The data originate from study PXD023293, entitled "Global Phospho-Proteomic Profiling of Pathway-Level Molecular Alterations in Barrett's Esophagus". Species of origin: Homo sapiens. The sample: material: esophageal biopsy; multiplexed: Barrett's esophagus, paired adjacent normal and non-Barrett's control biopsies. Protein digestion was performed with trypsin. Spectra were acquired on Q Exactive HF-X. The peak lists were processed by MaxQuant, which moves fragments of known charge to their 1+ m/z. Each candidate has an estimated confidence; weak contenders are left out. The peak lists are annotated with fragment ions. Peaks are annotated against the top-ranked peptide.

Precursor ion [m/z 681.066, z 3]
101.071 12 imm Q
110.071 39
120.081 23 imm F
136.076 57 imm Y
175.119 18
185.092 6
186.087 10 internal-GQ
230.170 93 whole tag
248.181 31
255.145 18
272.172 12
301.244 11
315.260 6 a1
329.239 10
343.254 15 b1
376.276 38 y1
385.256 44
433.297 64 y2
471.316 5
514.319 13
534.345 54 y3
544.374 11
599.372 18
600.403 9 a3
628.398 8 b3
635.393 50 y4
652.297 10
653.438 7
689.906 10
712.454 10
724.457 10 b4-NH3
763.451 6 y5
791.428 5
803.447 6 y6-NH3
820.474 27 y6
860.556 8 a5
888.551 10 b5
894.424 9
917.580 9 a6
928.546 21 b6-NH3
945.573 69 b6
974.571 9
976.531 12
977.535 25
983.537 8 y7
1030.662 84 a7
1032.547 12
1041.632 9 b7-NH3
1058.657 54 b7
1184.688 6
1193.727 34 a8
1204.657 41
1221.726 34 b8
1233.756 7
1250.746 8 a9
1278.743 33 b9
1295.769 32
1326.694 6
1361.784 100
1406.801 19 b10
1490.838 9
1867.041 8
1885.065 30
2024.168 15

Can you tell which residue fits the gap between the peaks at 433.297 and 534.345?
The separation is 101.048, consistent with threonine (T) at residue mass 101.048.

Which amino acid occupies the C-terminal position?
It is lysine (K).

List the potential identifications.
1. [+229.1629]-LREIFGLYGQTTGK[+229.1629] [99%]